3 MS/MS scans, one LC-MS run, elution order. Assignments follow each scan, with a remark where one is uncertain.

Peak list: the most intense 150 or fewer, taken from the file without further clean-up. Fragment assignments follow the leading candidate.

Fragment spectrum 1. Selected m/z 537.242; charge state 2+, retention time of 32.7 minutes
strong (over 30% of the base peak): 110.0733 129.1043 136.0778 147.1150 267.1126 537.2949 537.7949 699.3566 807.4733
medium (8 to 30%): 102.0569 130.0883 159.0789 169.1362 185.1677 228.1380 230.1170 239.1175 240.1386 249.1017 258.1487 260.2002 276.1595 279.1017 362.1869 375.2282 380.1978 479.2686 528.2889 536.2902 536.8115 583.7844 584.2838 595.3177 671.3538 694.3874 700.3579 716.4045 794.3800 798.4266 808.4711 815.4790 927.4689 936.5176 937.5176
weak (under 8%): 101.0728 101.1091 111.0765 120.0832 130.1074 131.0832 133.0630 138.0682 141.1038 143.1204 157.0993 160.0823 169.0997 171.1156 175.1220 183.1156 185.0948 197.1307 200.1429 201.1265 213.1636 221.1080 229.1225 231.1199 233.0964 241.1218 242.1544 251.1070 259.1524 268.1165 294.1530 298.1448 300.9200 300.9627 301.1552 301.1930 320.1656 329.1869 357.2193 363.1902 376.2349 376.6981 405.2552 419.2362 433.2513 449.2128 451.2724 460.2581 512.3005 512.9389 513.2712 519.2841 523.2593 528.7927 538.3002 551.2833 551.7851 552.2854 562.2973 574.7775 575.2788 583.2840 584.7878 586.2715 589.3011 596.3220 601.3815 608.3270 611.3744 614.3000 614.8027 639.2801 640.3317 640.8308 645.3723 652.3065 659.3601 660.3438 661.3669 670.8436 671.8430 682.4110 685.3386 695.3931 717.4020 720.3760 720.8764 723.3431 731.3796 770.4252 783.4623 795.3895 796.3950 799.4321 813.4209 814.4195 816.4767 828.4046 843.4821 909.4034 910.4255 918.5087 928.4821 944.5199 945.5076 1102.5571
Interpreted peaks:
147.12 → y1 +K
523.26 → y4 +NFD
652.31 → y5 +E
723.34 → y6 +A
794.38 → y7 +A
909.40 → y8 +D
279.10 → b2 +YD
129.10 → y1-H2O
130.09 → y1-NH3
251.11 → a2
101.11 → imm. K
102.06 → imm. E
120.08 → imm. F
136.08 → imm. Y
130.11 → y1-H2O isotope
795.39 → y7 isotope
796.40 → y7 2nd isotope
Sequence: YDAAENFDK at M+1
Match confidence: good

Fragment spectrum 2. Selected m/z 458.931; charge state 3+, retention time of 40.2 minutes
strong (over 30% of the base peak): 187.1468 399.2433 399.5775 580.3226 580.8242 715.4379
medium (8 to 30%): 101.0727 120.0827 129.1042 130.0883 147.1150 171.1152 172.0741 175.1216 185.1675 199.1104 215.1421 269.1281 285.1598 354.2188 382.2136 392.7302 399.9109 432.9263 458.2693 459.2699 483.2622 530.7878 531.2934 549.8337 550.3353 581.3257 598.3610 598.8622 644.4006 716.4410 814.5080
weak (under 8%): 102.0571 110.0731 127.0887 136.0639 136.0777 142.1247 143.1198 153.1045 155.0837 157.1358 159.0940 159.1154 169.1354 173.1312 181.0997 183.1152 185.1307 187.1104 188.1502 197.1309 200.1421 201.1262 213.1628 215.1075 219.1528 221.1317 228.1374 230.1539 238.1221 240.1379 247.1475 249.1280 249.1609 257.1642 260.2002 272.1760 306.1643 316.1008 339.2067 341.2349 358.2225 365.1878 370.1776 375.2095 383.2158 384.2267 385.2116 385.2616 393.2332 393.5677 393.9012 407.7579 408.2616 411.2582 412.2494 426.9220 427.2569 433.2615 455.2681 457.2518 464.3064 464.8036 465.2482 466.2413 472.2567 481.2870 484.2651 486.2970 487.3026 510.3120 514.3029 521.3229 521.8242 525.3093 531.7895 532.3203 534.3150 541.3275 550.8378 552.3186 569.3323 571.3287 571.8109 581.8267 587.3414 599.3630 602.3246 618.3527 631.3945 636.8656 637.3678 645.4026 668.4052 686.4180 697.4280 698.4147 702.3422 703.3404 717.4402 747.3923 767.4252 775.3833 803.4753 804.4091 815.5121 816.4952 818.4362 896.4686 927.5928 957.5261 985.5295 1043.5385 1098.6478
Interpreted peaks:
175.12 → y1 +R
385.26 → y3 +PL
514.30 → y4 +E
392.73 → y6 2+ +NR
457.25 → y7 2+ +E
530.79 → y8 2+ +F
580.32 → y9 2+ +V
636.87 → y10 2+ +I
215.14 → b2 +TI
767.43 → y6-NH3
896.47 → y7-NH3
1043.54 → y8-NH3
571.81 → y9-NH3 2+
197.13 → b2-H2O
187.15 → a2
102.06 → imm. E
120.08 → imm. F
188.15 → a2 isotope
393.23 → y6 2+ isotope
531.29 → y8 2+ isotope
580.82 → y9 2+ isotope
581.33 → y9 2+ 2nd isotope
581.83 → y9 2+ 3rd isotope
637.37 → y10 2+ isotope
Sequence: TIVFENREPLR at M+1
Match confidence: firm

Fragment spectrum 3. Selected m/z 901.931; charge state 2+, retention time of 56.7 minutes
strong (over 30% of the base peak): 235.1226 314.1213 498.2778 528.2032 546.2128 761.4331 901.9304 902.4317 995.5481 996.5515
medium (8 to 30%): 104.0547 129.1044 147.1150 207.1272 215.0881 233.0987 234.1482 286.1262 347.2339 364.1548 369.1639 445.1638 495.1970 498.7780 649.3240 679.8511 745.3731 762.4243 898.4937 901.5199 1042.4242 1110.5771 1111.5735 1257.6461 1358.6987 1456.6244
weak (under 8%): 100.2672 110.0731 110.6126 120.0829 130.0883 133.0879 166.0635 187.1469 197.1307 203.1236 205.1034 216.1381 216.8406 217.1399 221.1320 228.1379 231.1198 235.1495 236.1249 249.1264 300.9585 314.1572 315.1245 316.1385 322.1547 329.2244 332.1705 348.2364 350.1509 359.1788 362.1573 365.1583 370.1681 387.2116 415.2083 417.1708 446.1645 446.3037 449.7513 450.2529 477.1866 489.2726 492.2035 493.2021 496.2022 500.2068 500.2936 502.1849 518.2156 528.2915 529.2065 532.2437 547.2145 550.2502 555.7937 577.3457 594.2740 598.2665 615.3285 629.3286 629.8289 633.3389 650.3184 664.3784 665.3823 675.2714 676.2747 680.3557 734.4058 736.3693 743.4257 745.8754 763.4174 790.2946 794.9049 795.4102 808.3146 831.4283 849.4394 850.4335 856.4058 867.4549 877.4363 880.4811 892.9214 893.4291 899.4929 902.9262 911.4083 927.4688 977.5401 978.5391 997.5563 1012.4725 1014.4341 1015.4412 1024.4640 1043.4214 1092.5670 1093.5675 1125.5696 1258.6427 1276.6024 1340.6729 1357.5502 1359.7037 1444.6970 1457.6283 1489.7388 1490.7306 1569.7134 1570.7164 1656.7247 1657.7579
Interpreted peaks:
147.12 → y1 +K
234.15 → y2 +S
347.23 → y3 +L
446.30 → y4 +V
577.35 → y5 +M
664.38 → y6 +S
761.43 → y7 +P
898.49 → y8 +H
449.75 → y8 2+
995.55 → y9 +P
498.28 → y9 2+
1110.58 → y10 +D
555.79 → y10 2+
1257.65 → y11 +F
629.33 → y11 2+
1358.70 → y12 +T
679.85 → y12 2+
1489.74 → y13 +M
745.37 → y13 2+
794.90 → y14 2+ +V
314.12 → b3 +C[Pyro-carbamidomethyl]AV
445.16 → b4 +M
546.21 → b5 +T
808.31 → b7 +FD
1042.42 → b9 +PH
1357.55 → b12 +PSM
1456.62 → b13 +V
1569.71 → b14 +L
129.10 → y1-H2O
130.09 → y1-NH3
216.14 → y2-H2O
329.22 → y3-H2O
743.43 → y7-H2O
880.48 → y8-H2O
977.54 → y9-H2O
489.27 → y9-H2O 2+
1092.57 → y10-H2O
736.37 → y13-H2O 2+
528.20 → b5-H2O
675.27 → b6-H2O
790.29 → b7-H2O
286.13 → a3
417.17 → a4
518.22 → a5
1014.43 → a9
892.92 → prec-H2O 2+
901.93 → prec 2+
203.12 → internal-VM-CO
205.10 → internal-MT-CO
207.13 → internal-PH-CO
215.09 → internal-MT-H2O
221.13 → internal-TF-CO
231.12 → internal-VM
233.10 → internal-MT
235.12 → internal-PH
249.13 → internal-TF
314.16 → internal-VMT-H2O
316.14 → internal-PSM
322.15 → internal-HPS
332.17 → internal-VMT
350.15 → internal-DPH
364.15 → internal-TFD
415.21 → internal-PSMV
495.20 → internal-MTFD
528.29 → internal-PSMVL
550.25 → internal-PHPSM
615.33 → internal-PSMVLS
649.32 → internal-PHPSMV
104.05 → imm. M
110.07 → imm. H
120.08 → imm. F
235.15 → y2 isotope
236.12 → internal-PH isotope
315.12 → b3 isotope
348.24 → y3 isotope
365.16 → internal-TFD isotope
446.16 → b4 isotope
450.25 → y8 2+ isotope
496.20 → internal-MTFD isotope
498.78 → y9 2+ isotope
529.21 → b5-H2O isotope
547.21 → b5 isotope
629.83 → y11 2+ isotope
665.38 → y6 isotope
676.27 → b6-H2O isotope
680.36 → y12 2+ isotope
745.88 → y13 2+ isotope
795.41 → y14 2+ isotope
893.43 → prec-H2O 2+ isotope
899.49 → y8 isotope
902.43 → prec 2+ isotope
902.93 → prec 2+ 2nd isotope
978.54 → y9-H2O isotope
996.55 → y9 isotope
997.56 → y9 2nd isotope
1015.44 → a9 isotope
1043.42 → b9 isotope
1093.57 → y10-H2O isotope
1111.57 → y10 isotope
1258.64 → y11 isotope
1359.70 → y12 isotope
1457.63 → b13 isotope
1490.73 → y13 isotope
1570.72 → b14 isotope
Sequence: C[Pyro-carbamidomethyl]AVMTFDPHPSMVLSK
Match confidence: fair

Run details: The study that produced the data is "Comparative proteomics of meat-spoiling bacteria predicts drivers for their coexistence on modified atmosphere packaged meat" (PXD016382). Peptides were produced with trypsin as the protease. Instrument: Q Exactive HF-X (fragmentation by HCD).